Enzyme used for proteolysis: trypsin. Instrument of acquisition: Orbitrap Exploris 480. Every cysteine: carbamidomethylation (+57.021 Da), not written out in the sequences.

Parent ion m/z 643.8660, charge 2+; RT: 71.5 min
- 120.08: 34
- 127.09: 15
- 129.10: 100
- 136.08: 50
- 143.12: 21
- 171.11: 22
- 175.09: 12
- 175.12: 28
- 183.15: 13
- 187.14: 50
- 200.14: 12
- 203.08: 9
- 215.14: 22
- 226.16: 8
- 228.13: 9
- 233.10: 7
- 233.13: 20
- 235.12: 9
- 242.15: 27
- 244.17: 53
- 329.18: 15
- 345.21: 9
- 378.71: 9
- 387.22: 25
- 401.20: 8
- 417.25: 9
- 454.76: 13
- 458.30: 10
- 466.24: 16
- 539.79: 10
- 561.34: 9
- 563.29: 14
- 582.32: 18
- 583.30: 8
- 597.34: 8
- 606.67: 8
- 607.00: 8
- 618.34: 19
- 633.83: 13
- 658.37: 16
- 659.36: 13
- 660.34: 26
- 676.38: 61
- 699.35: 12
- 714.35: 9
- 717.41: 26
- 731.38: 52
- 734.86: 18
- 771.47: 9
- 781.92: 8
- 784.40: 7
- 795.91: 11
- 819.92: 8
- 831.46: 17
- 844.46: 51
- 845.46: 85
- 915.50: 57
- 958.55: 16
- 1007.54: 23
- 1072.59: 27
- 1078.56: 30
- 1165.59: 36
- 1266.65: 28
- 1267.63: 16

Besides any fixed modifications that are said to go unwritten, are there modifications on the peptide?
No.

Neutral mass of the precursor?
Evaluating 2 × (m/z − 1.00728) gives 1285.717 Da.

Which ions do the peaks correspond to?
* 175.12 = y1+ +R
* 618.34 = y5+
* 717.41 = y6+ +V
* 845.46 = y7+ +Q
* 958.55 = y8+ +L
* 1072.59 = y9+ +N
* 215.14 = b2+ +TL
* 329.18 = b3+ +N
* 187.14 = a2+

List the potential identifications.
TLNLQVCALVR (prob. 99%)

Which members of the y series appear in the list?
y1, y5, y6, y7, y8 and y9.